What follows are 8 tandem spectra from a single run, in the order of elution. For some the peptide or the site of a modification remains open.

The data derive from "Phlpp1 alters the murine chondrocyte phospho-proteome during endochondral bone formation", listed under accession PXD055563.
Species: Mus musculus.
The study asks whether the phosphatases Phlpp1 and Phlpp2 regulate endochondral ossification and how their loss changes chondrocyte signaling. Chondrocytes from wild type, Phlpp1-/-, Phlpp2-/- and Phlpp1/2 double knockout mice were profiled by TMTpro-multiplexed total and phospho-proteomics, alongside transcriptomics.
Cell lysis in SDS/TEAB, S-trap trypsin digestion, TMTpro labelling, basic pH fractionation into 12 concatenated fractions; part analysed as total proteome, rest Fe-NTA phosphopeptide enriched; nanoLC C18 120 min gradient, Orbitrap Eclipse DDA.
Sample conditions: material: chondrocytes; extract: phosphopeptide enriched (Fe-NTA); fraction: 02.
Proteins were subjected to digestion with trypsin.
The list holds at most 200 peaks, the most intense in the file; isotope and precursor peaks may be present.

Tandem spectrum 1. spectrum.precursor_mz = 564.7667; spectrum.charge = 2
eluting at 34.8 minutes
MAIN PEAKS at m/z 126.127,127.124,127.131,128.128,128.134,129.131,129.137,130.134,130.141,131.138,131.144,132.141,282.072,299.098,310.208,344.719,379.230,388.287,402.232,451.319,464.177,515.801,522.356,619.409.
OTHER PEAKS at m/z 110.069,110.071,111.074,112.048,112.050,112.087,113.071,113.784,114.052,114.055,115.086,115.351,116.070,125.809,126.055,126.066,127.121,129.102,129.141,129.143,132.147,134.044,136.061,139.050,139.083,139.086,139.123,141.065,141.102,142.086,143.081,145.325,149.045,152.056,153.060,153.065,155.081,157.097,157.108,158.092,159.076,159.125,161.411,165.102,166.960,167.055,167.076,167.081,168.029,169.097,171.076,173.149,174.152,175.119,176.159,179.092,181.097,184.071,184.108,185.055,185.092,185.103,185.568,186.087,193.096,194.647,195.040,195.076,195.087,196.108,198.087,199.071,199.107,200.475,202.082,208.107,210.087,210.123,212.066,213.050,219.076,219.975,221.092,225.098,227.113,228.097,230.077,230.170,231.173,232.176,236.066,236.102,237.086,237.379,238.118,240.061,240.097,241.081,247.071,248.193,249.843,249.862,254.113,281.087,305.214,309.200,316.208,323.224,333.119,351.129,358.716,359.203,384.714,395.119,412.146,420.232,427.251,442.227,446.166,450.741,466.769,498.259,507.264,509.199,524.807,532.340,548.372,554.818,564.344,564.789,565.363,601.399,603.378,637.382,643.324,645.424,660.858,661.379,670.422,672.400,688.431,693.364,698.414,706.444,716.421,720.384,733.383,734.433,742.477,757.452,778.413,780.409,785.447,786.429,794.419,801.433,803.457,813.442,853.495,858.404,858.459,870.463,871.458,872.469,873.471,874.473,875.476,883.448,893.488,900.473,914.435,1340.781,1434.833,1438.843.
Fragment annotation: 114.06 -> b1+ | 126.13 -> tag reporter | 127.12 -> tag reporter | 127.12 -> tag reporter | 127.13 -> tag reporter | 128.13 -> tag reporter | 128.13 -> tag reporter | 129.13 -> tag reporter | 129.14 -> tag reporter | 129.14 -> tag reporter | 129.14 -> tag reporter | 130.13 -> tag reporter | 130.14 -> tag reporter | 131.14 -> tag reporter | 131.14 -> tag reporter | 132.14 -> tag reporter | 132.15 -> tag reporter | 141.10 -> internal PA-CO | 169.10 -> internal PA | 202.08 -> internal ND-CO | 210.09 -> b2-H2O+ | 228.10 -> b2+ | 230.08 -> internal ND | 305.21 -> cleaved tag | 344.72 -> y4-H3PO4++ | 402.23 -> y5-H3PO4++ | 412.15 -> b4-H3PO4+ | 451.32 -> y1+ | 509.20 -> b5-H3PO4+ | 522.36 -> y2+ | 601.40 -> y3-H2O+ | 619.41 -> y3+ | 688.43 -> y4-H3PO4+ | 803.46 -> y5-H3PO4+
Sequences that fit:
1. [Acetyl]-ANDS[Phospho]PAK[TMTpro] (0.90)
Monoisotopic mass: 1127.5185 Da

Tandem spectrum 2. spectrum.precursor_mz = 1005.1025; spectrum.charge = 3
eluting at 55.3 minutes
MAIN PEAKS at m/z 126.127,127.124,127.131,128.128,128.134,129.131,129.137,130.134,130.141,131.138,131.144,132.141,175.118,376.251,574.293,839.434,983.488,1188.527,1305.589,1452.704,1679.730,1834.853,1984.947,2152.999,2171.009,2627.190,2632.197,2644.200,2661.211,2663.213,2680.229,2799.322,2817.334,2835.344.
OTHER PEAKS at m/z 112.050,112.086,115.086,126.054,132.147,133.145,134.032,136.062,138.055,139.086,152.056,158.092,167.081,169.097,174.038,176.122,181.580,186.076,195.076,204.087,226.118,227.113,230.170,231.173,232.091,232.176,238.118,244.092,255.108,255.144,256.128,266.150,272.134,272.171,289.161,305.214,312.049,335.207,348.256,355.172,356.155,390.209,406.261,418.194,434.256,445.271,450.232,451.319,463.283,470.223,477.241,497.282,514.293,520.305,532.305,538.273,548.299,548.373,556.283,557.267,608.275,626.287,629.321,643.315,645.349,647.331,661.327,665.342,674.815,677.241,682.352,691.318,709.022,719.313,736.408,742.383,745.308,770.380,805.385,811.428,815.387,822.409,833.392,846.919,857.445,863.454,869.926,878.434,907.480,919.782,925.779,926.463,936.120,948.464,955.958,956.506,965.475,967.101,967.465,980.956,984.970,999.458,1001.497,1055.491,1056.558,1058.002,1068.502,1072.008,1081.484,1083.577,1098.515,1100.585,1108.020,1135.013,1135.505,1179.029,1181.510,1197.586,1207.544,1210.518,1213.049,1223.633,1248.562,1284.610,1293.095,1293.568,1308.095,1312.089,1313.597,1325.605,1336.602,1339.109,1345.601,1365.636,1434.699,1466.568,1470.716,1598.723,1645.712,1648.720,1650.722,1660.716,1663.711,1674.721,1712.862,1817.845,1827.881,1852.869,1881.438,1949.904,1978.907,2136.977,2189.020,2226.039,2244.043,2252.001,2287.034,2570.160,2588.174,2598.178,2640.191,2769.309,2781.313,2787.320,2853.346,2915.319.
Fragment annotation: 112.09 -> imm. R-NH3 | 126.13 -> tag reporter | 127.12 -> tag reporter | 127.13 -> tag reporter | 128.13 -> tag reporter | 128.13 -> tag reporter | 129.13 -> tag reporter | 129.14 -> tag reporter | 130.13 -> tag reporter | 130.14 -> tag reporter | 131.14 -> tag reporter | 131.14 -> tag reporter | 132.14 -> tag reporter | 132.15 -> tag reporter | 133.15 -> tag reporter | 158.09 -> y1-NH3+ | 175.12 -> y1+ | 176.12 -> y1+ iso1 | 238.12 -> internal PAS-H2O | 244.09 -> internal GEG | 256.13 -> internal PAS | 272.13 -> y2-NH3+ | 289.16 -> y2+ | 305.21 -> cleaved tag | 348.26 -> a1+ | 376.25 -> b1+ | 390.21 -> y3+ | 445.27 -> b2-H2O+ | 463.28 -> b2+ | 470.22 -> internal PASVD | 477.24 -> y4+ | 532.31 -> b3-H3PO4+ | 556.28 -> y5-H2O+ | 557.27 -> y5-NH3+ | 574.29 -> y5+ | 643.32 -> y6-H3PO4+ | 647.33 -> b4-H3PO4+ | 742.38 -> y7-H3PO4+ | 745.31 -> b4+ | 833.39 -> b6-H3PO4+ | 839.43 -> y8-H3PO4+ | 926.46 -> y9-H3PO4+ | 983.49 -> y10-H3PO4+ | 1098.52 -> y11-H3PO4+ | 1197.59 -> y12-H3PO4+ | 1284.61 -> y13-H3PO4+ | 1365.64 -> b11-H3PO4+ | 1452.70 -> y15-H3PO4+ | 1834.85 -> b16-H3PO4+ | 1978.91 -> b18-H3PO4+ | 1984.95 -> y20-H3PO4+ | 2171.01 -> y22-H3PO4+
Sequences that fit:
1. [TMTpro]-ASS[Phospho]DGEGTMSRPASVDGSPVS[Phospho]PSTNR (0.85)
2. [TMTpro]-ASS[Phospho]DGEGTMSRPASVDGS[Phospho]PVSPSTNR (0.10)
Monoisotopic mass: 3012.2858 Da

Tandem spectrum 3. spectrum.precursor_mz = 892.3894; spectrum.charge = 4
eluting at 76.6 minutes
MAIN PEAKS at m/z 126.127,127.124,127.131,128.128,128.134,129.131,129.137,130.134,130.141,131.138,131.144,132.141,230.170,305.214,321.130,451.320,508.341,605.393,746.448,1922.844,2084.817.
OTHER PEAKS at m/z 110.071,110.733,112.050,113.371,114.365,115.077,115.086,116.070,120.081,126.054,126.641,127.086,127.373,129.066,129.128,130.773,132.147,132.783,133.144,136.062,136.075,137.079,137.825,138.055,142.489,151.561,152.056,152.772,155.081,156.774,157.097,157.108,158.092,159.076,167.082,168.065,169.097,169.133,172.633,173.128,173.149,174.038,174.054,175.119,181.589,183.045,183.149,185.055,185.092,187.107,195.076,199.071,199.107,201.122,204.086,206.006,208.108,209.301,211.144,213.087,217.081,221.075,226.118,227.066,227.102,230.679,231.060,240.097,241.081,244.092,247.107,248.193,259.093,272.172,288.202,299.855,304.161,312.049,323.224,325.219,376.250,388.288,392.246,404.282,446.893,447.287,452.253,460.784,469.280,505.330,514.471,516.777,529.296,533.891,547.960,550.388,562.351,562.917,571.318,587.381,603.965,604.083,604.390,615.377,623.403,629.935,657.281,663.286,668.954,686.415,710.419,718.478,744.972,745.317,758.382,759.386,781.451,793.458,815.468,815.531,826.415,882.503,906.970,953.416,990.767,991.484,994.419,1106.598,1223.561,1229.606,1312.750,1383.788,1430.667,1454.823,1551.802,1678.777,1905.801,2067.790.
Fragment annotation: 110.07 -> imm. H | 126.13 -> tag reporter | 127.12 -> tag reporter | 127.13 -> tag reporter | 128.13 -> tag reporter | 128.13 -> tag reporter | 129.13 -> tag reporter | 129.13 -> tag reporter | 129.14 -> tag reporter | 130.13 -> tag reporter | 130.14 -> tag reporter | 131.14 -> tag reporter | 131.14 -> tag reporter | 132.14 -> tag reporter | 132.15 -> tag reporter | 133.14 -> tag reporter | 136.08 -> imm. Y | 137.08 -> imm. Y iso1 | 305.21 -> cleaved tag | 451.32 -> y1+ | 508.34 -> y2+ | 587.38 -> y3-H2O+ | 605.39 -> y3+ | 718.48 -> y4+ | 746.45 -> b4+ | 815.47 -> b5-H2O+ | 815.53 -> y5+
Sequences that fit:
1. [TMTpro]-GRLDSSEMDHSENEDYTM[Oxidation]S[Phospho]S[Phospho]PLPGK[TMTpro] (0.20)
2. [TMTpro]-GRLDS[Phospho]S[Phospho]EM[Oxidation]DHSENEDYTMSSPLPGK[TMTpro] (0.20)
3. [TMTpro]-GRLDSSEMDHSENEDYT[Phospho]M[Oxidation]SS[Phospho]PLPGK[TMTpro] (0.10)
4. [TMTpro]-GRLDSSEMDHSENEDY[Phospho]TM[Oxidation]SS[Phospho]PLPGK[TMTpro] (0.10)
5. none of these (0.40)

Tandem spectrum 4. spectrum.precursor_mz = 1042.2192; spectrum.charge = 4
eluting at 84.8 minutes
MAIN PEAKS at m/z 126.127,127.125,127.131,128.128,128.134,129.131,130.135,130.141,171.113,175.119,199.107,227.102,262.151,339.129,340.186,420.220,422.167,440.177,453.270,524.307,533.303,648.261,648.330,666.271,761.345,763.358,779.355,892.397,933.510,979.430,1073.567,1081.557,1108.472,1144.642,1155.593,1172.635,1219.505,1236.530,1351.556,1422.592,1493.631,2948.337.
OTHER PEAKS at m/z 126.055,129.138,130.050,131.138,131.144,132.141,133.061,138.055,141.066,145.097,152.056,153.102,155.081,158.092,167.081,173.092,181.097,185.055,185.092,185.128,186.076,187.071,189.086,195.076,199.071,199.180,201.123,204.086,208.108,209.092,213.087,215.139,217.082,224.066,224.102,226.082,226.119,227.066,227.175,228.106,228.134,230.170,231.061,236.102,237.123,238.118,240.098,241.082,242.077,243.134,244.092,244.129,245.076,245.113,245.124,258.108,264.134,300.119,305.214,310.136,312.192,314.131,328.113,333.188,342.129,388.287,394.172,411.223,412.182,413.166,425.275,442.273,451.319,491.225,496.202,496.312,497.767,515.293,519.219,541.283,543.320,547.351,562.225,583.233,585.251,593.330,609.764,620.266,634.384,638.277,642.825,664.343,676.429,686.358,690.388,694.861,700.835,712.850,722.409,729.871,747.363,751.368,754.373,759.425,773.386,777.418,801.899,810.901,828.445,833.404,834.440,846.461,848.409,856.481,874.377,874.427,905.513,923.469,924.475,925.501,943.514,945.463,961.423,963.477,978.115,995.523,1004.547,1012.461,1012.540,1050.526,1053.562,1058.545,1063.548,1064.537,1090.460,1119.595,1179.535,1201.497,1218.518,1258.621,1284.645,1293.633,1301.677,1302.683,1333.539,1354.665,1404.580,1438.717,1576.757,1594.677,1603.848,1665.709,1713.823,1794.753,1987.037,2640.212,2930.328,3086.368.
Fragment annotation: none made
Sequences that fit: no confident match

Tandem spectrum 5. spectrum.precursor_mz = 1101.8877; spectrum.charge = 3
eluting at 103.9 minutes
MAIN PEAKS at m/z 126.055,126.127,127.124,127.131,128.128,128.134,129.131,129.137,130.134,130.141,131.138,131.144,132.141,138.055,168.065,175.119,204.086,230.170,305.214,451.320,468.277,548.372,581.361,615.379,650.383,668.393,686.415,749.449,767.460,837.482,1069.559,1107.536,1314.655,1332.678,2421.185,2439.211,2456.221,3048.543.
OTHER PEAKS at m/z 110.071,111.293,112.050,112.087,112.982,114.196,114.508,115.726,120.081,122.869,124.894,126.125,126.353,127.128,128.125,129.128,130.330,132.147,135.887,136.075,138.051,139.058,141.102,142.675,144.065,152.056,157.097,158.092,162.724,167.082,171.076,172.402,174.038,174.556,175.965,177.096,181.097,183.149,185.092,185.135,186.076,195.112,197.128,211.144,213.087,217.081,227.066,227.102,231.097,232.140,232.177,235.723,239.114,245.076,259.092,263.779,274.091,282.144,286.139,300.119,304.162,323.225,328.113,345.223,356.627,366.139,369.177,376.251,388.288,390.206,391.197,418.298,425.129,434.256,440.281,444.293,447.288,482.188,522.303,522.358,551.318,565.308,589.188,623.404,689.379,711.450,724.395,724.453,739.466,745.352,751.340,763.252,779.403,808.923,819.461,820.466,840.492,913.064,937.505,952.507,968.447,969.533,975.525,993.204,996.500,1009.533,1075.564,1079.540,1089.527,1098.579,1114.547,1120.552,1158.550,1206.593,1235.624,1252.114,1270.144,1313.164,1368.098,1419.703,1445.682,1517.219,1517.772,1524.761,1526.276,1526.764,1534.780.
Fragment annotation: 112.09 -> imm. R-NH3 | 120.08 -> imm. F | 126.13 -> tag reporter | 126.13 -> tag reporter | 127.12 -> tag reporter | 127.13 -> tag reporter | 127.13 -> tag reporter | 128.13 -> tag reporter | 128.13 -> tag reporter | 128.13 -> tag reporter | 129.13 -> tag reporter | 129.13 -> tag reporter | 129.14 -> tag reporter | 130.13 -> tag reporter | 130.14 -> tag reporter | 131.14 -> tag reporter | 131.14 -> tag reporter | 132.14 -> tag reporter | 132.15 -> tag reporter | 136.08 -> imm. Y | 158.09 -> y1-NH3+ | 175.12 -> y1+ | 282.14 -> internal SPP | 305.21 -> cleaved tag | 440.28 -> a1+ | 468.28 -> b1+ | 522.30 -> y4+ | 581.36 -> b2+ | 650.38 -> b3-H2O+ | 668.39 -> b3+ | 739.47 -> a4+ | 749.45 -> b4-H2O+ | 767.46 -> b4+ | 779.40 -> y14-H2O++ | 837.48 -> y7+ | 937.51 -> b15-H3PO4++ | 952.51 -> y8+ | 996.50 -> y18++ | 1009.53 -> y9+ | 1079.54 -> y20-H2O++ | 1120.55 -> y10-H2O+ | 1235.62 -> y11+ | 1313.16 -> y25-H3PO4++ | 1332.68 -> y12+ | 1419.70 -> y13+ | 2439.21 -> y23-H3PO4+
Sequences that fit:
1. [TMTpro]-YLSVPPS[Phospho]PSISESRSPPEGDTTLFLSR (0.45)
2. [TMTpro]-YLSVPPSPS[Phospho]ISESRSPPEGDTTLFLSR (0.30)
3. [TMTpro]-YLSVPPSPSISESRS[Phospho]PPEGDTTLFLSR (0.15)

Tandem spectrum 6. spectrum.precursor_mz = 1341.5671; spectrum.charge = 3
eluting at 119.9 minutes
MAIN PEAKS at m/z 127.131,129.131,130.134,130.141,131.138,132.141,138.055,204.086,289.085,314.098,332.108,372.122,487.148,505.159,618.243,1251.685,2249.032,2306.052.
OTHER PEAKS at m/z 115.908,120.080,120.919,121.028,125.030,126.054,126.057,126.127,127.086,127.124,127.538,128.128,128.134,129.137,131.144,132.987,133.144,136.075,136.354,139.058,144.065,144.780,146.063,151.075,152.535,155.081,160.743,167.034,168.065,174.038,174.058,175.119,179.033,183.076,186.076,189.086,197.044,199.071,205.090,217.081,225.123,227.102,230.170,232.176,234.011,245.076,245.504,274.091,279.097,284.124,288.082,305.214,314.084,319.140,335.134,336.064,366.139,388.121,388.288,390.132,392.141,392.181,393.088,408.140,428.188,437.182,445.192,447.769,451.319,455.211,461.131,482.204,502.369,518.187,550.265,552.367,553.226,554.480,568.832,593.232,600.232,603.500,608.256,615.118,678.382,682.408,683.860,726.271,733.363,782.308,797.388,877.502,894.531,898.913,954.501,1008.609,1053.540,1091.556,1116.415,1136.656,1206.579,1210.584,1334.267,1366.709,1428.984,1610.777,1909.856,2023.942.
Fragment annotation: 120.08 -> imm. F | 126.13 -> tag reporter | 127.09 -> internal GP-CO | 127.12 -> tag reporter | 127.13 -> tag reporter | 128.13 -> tag reporter | 128.13 -> tag reporter | 129.13 -> tag reporter | 129.14 -> tag reporter | 130.13 -> tag reporter | 130.14 -> tag reporter | 131.14 -> tag reporter | 131.14 -> tag reporter | 132.14 -> tag reporter | 133.14 -> tag reporter | 136.08 -> imm. Y | 146.06 -> a1+ | 155.08 -> internal GP | 174.06 -> b1+ | 189.09 -> internal DT-CO | 199.07 -> internal DT-H2O | 217.08 -> internal DT | 227.10 -> internal PE | 245.08 -> internal DE | 279.10 -> internal YD | 284.12 -> internal GPE | 289.09 -> b2+ | 305.21 -> cleaved tag | 314.10 -> internal DTD-H2O | 319.14 -> internal FGN | 332.11 -> internal DTD | 335.13 -> internal GNY | 372.12 -> b3-H2O+ | 390.13 -> b3+ | 392.14 -> internal DEF | 392.18 -> internal DLY | 408.14 -> internal YDE | 445.19 -> internal DTDL | 447.77 -> y5++ | 451.32 -> y1+ | 455.21 -> internal PELD | 482.20 -> internal FGNY | 487.15 -> b4-H2O+ | 505.16 -> b4+ | 552.37 -> y2+ | 568.83 -> y7++ | 600.23 -> b5-H2O+ | 618.24 -> b5+ | 683.86 -> y9++ | 877.50 -> y5-NH3+ | 894.53 -> y5+ | 1136.66 -> y7+ | 1251.69 -> y8+ | 1366.71 -> y9+ | 1610.78 -> y11+ | 1909.86 -> y14-H3PO4+ | 2249.03 -> y17-H3PO4+ | 2306.05 -> y18-H3PO4+
Sequences that fit:
1. [Acetyl]-MDTDLYDEFGNYIGPELDS[Phospho]DEDDDELGRETK[TMTpro] (0.98)
Monoisotopic mass: 4021.6785 Da

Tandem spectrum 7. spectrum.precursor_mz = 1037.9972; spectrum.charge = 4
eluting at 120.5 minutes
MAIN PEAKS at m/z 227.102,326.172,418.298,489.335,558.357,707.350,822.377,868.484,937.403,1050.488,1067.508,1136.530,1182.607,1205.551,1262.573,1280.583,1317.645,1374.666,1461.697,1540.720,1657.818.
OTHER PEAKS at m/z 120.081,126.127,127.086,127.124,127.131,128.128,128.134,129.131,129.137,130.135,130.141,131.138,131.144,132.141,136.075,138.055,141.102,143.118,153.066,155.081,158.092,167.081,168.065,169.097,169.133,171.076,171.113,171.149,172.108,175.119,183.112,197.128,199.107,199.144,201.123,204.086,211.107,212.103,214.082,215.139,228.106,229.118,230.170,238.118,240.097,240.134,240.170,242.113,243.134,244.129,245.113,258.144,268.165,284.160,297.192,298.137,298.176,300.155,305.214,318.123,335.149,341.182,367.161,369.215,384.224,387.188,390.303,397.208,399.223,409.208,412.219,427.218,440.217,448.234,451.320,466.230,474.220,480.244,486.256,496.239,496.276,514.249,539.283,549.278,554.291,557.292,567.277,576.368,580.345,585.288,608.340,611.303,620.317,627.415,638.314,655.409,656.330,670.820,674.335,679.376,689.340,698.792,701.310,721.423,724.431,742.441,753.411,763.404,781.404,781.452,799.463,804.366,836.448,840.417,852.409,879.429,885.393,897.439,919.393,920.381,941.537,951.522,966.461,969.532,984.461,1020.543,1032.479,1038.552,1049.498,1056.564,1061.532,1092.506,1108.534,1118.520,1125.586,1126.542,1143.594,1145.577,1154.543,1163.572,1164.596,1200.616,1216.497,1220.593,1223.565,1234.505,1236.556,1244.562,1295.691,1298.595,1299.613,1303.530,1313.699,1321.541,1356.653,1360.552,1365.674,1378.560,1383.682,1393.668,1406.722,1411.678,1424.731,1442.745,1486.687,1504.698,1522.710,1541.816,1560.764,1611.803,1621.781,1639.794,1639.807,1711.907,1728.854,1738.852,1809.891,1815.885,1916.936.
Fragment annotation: 126.13 -> tag reporter | 127.09 -> internal GP-CO | 127.12 -> tag reporter | 127.13 -> tag reporter | 128.13 -> tag reporter | 128.13 -> tag reporter | 129.13 -> tag reporter | 129.14 -> tag reporter | 130.14 -> tag reporter | 130.14 -> tag reporter | 131.14 -> tag reporter | 131.14 -> tag reporter | 132.14 -> tag reporter | 141.10 -> internal AP-CO | 143.12 -> internal GL-CO | 155.08 -> internal GP | 158.09 -> y1-NH3+ | 169.10 -> internal AP | 169.13 -> internal PV-CO | 171.11 -> internal GL | 171.15 -> internal VV-CO | 175.12 -> y1+ | 183.11 -> internal VT-H2O | 197.13 -> internal PV | 199.11 -> internal PE-CO | 199.14 -> internal VV | 201.12 -> internal VT | 211.11 -> internal EV-H2O | 212.10 -> internal GPG | 215.14 -> internal TI | 227.10 -> internal PE | 228.11 -> internal PE iso1 | 229.12 -> internal EV | 240.13 -> internal SGL-H2O | 242.11 -> internal PSG | 243.13 -> internal LE | 244.13 -> internal VSG | 258.14 -> internal SGL | 268.17 -> internal VAP | 284.16 -> internal PVS | 298.14 -> internal APE | 300.16 -> internal GLE | 305.21 -> cleaved tag | 318.12 -> y2-NH3+ | 326.17 -> internal PEV | 335.15 -> y2+ | 341.18 -> internal PVSG | 387.19 -> internal SGLE | 390.30 -> a1+ | 397.21 -> internal VAPE | 399.22 -> internal GLEV | 418.30 -> b1+ | 427.22 -> internal PEVT | 448.23 -> y3+ | 489.34 -> b2+ | 496.28 -> internal PGILD | 514.25 -> internal PEVTS | 549.28 -> y4+ | 558.36 -> b3-H3PO4+ | 585.29 -> internal PEVTSA | 611.30 -> internal PGILDD | 620.32 -> y5+ | 655.41 -> b4-H3PO4+ | 656.33 -> b3+ | 689.34 -> y6-H2O+ | 707.35 -> y6+ | 742.44 -> b5-H3PO4+ | 799.46 -> b6-H3PO4+ | 804.37 -> y7-H2O+ | 822.38 -> y7+ | 840.42 -> b5+ | 879.43 -> b6-H2O+ | 897.44 -> b6+ | 919.39 -> y8-H2O+ | 920.38 -> y8-NH3+ | 937.40 -> y8+ | 966.46 -> b7-H3PO4+ | 1032.48 -> y9-H2O+ | 1050.49 -> y9+ | 1067.51 -> b8-H3PO4+ | 1154.54 -> b9-H3PO4+ | 1163.57 -> y10+ | 1220.59 -> y11+ | 1234.51 -> b9-H2O+ | 1298.60 -> b11-H3PO4+ | 1317.65 -> y12+ | 1321.54 -> b10-H2O+ | 1356.65 -> y13-H2O+ | 1374.67 -> y13+ | 1378.56 -> b11-H2O+ | 1411.68 -> b12-H3PO4+ | 1461.70 -> y14+ | 1540.72 -> b13-H3PO4+ | 1560.76 -> y15+ | 1639.79 -> b14-H3PO4+ | 1639.81 -> y16-H2O+ | 1657.82 -> y16+ | 1728.85 -> y17+ | 1738.85 -> b15-H3PO4+ | 1809.89 -> b16-H3PO4+ | 1815.89 -> y18+ | 1916.94 -> y19+
Sequences that fit:
1. [TMTpro]-LAS[Phospho]PSGS[Phospho]TSSGLEVVAPEVTSAPVSGPGILDDSATIC[Carbamidomethyl]R (0.90)
2. [TMTpro]-LAS[Phospho]PSGST[Phospho]SSGLEVVAPEVTSAPVSGPGILDDSATIC[Carbamidomethyl]R (0.05)
Monoisotopic mass: 4147.9598 Da

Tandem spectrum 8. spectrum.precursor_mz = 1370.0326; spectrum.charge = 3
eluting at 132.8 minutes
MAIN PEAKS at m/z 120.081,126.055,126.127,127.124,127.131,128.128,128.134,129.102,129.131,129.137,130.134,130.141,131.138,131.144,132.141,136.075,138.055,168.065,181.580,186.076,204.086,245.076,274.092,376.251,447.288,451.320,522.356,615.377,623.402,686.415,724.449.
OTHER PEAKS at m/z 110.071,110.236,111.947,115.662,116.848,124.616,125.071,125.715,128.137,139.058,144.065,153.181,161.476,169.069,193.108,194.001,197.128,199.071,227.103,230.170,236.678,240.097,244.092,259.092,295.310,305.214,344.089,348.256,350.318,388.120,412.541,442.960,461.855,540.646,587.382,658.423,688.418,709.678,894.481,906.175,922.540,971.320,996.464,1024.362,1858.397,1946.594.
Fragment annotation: none made
Sequences that fit: no confident match